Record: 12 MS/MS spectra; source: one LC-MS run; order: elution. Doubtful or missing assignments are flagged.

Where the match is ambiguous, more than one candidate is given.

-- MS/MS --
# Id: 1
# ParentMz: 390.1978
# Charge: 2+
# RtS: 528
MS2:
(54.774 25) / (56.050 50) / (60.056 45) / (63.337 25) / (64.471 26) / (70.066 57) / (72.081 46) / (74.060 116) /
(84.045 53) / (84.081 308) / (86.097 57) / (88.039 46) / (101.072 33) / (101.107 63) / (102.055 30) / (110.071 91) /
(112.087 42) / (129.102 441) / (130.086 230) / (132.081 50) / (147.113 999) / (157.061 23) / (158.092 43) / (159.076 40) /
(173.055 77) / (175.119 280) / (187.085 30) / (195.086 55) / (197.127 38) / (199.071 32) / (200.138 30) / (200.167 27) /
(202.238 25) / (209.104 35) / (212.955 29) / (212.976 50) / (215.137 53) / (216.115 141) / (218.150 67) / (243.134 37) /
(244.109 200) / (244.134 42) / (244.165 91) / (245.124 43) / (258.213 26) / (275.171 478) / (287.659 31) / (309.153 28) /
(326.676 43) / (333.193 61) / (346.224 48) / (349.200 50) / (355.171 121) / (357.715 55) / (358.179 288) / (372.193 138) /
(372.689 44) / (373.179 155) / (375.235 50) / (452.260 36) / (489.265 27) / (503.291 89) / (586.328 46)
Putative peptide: none found
Measured neutral mass: 778.381 Da

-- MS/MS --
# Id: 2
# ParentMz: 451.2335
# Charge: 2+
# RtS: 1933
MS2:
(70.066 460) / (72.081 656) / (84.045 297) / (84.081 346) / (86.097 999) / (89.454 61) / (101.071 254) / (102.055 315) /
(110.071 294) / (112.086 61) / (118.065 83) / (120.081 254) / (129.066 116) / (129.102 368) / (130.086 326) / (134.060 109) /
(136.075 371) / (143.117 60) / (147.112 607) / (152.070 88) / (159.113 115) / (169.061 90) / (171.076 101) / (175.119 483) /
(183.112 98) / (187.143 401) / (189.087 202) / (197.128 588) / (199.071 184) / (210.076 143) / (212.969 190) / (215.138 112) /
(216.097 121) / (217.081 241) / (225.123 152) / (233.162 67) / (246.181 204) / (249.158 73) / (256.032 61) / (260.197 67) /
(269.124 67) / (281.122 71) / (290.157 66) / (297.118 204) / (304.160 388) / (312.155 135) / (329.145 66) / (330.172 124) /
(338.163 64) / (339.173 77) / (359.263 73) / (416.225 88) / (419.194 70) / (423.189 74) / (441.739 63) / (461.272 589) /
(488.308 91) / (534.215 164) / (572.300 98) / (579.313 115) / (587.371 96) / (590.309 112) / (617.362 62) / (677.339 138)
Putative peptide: [Gln->pyro-Glu]-QLSESQVK
P(correct): 60%
Runners-up: something else, probability 40%
Measured neutral mass: 900.452 Da
Marked peaks: 72.08 is imm(V); 84.05 is a_1; 84.08 is imm(K-NH3); 86.10 is imm(L/I); 101.07 is imm(Q); 102.06 is imm(E); 129.10 is y_1-H2O; 130.09 is y_1-NH3; 147.11 is y_1; 189.09 is internal SE-CO; 197.13 is a_2; 199.07 is internal SE-H2O; 216.10 is internal SQ; 217.08 is internal SE; 225.12 is b_2; 246.18 is y_2; 312.16 is b_3; 330.17 is y_6-H2O^2; 339.17 is y_6^2; 423.19 is b_4-H2O; 461.27 is y_4; 572.30 is y_5-H2O; 590.31 is y_5; 677.34 is y_6

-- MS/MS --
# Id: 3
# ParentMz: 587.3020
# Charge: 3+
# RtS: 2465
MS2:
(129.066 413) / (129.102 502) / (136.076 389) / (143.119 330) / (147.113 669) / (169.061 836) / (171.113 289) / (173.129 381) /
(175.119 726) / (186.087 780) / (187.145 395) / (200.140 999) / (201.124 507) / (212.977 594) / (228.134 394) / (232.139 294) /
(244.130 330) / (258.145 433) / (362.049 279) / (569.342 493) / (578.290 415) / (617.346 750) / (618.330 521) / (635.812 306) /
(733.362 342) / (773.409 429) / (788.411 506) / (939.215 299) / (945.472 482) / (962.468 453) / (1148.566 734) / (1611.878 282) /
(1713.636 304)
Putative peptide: unknown
Measured neutral mass: 1758.884 Da

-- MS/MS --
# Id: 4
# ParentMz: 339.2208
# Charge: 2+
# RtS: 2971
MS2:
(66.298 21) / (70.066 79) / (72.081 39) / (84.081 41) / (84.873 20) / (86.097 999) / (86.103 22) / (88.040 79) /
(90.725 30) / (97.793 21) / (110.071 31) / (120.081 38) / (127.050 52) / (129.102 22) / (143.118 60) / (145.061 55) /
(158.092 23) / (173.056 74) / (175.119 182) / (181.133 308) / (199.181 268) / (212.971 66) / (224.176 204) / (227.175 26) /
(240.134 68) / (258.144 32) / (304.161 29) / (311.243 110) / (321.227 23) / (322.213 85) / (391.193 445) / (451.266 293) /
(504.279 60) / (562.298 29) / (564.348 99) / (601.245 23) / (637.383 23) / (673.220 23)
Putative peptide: not identified
Measured neutral mass: 676.427 Da

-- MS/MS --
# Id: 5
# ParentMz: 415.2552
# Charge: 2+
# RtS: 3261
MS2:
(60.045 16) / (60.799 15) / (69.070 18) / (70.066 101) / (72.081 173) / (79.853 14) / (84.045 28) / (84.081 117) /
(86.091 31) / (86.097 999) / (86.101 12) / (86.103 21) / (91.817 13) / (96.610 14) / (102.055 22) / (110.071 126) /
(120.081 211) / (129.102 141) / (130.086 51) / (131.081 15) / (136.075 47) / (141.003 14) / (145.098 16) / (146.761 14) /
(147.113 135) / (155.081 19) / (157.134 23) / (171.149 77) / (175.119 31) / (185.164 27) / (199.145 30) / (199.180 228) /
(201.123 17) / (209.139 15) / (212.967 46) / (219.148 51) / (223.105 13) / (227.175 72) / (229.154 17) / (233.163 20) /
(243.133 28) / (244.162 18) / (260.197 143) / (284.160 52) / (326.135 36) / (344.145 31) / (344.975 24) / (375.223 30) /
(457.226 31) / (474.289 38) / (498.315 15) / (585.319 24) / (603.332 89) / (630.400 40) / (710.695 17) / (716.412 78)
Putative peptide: ILEVDLK
P(correct): 95%
Runners-up: nothing close
Modifications: none
Molecular formula: C38H68N8O12
Bonds covered: 6 of 6
Measured neutral mass: 828.496 Da
Marked peaks: 72.08 is imm(V); 84.05 is imm(E-H2O); 84.08 is imm(K-NH3); 86.10 is imm(L/I); 102.06 is imm(E); 129.10 is y_1-H2O; 130.09 is y_1-NH3; 147.11 is y_1; 199.18 is a_2; 227.18 is b_2; 243.13 is internal LE; 260.20 is y_2; 326.14 is internal EVD-H2O; 344.15 is internal EVD; 375.22 is y_3; 457.23 is internal LEVD; 474.29 is y_4; 585.32 is y_5-H2O; 603.33 is y_5; 716.41 is y_6

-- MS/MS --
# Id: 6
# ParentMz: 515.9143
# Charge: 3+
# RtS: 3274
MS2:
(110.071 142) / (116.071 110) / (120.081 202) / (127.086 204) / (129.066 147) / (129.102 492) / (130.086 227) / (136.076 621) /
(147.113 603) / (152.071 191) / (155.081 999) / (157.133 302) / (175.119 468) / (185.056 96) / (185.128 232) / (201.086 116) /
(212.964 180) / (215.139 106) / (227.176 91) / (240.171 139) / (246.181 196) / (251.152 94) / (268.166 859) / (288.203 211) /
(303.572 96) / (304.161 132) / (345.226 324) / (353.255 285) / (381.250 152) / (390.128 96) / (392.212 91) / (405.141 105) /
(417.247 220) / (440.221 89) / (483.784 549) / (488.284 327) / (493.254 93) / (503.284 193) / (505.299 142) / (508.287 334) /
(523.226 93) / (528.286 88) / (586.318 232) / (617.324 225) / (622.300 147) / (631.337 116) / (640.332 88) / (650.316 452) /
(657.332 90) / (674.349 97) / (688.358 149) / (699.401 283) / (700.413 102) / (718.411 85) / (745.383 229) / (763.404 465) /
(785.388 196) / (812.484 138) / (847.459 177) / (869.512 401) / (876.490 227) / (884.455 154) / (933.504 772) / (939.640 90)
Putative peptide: no peptide assigned
Measured neutral mass: 1544.721 Da

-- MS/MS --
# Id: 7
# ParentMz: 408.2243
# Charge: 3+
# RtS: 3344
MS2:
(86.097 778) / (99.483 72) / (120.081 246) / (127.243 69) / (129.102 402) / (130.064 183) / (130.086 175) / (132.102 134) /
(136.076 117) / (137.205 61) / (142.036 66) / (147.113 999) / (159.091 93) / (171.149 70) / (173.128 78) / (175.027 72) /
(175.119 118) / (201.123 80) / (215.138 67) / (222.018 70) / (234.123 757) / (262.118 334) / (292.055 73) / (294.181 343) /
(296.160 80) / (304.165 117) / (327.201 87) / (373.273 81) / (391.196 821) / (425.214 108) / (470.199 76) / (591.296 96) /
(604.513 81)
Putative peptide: no reliable match
Measured neutral mass: 1221.651 Da

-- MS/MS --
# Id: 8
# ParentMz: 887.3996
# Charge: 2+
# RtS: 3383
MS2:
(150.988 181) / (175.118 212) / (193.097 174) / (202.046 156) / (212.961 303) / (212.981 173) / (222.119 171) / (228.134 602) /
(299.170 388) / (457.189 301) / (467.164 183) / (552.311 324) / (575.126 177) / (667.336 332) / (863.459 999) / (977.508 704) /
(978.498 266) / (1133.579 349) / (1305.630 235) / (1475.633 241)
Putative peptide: not identified
Measured neutral mass: 1772.785 Da

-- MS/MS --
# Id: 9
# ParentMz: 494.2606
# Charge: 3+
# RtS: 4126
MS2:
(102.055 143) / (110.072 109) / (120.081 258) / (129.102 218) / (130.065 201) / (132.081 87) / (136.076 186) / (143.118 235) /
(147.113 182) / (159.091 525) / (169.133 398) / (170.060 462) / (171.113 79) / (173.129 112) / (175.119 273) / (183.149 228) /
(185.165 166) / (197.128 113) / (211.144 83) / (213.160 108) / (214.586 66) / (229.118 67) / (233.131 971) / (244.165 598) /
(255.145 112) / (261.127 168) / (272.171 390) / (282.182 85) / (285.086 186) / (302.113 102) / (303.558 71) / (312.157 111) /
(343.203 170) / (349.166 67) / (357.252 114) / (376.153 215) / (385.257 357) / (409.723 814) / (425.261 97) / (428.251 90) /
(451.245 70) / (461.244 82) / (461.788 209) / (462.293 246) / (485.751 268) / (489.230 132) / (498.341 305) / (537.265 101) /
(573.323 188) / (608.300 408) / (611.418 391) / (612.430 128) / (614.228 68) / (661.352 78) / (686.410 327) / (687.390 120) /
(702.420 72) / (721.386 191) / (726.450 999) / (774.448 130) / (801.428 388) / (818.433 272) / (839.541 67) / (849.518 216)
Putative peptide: KKQLEDLNYC[Propionamide]R
P(correct): 35%
Runners-up: something else, probability 65%
Measured neutral mass: 1479.760 Da
Marked peaks: 102.06 is imm(E); 129.10 is b_2^2; 136.08 is imm(Y); 175.12 is y_1; 349.17 is y_2; 385.26 is b_3; 428.25 is b_7^2; 498.34 is b_4

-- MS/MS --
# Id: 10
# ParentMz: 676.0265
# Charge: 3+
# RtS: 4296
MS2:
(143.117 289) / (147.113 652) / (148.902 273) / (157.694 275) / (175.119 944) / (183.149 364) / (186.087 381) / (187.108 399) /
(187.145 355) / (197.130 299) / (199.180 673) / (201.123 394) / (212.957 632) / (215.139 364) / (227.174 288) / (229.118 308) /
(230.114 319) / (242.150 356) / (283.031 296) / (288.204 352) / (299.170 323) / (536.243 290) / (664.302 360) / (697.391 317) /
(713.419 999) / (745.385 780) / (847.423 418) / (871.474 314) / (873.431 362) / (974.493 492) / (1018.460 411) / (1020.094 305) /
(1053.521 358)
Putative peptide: none found
Measured neutral mass: 2025.058 Da

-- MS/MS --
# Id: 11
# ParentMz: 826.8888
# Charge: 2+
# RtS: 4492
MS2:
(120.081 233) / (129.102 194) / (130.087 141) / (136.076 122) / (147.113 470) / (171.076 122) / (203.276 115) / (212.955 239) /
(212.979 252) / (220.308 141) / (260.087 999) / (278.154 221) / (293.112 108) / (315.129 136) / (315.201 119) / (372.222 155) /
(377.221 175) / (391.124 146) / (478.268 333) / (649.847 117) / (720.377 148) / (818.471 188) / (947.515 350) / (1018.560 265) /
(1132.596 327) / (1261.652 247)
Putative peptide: unassigned
Measured neutral mass: 1651.763 Da

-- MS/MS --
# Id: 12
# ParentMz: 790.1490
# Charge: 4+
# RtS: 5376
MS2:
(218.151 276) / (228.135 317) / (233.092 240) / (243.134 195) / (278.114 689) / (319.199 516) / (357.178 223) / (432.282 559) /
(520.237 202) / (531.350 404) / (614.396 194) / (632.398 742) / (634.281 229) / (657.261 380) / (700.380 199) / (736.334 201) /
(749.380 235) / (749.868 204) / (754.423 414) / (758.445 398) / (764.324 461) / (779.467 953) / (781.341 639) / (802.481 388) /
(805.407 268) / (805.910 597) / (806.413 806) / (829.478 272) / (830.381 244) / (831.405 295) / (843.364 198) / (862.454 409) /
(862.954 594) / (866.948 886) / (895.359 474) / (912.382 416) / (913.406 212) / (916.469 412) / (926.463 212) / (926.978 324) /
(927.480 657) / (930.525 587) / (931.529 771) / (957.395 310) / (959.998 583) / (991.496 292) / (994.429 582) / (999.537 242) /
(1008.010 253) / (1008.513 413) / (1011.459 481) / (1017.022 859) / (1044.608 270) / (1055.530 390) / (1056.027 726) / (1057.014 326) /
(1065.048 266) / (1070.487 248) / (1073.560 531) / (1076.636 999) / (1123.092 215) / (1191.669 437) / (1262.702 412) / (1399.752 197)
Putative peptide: unknown
Measured neutral mass: 3156.567 Da

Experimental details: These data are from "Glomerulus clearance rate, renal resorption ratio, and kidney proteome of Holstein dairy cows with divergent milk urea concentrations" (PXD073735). This one is from Bos taurus. The sample: strain: German Holstein; material: kidney cortex and medulla; medium: total mixed ration, 15% crude protein. The peptides result from digestion with trypsin. Instrument used: Q Exactive HF.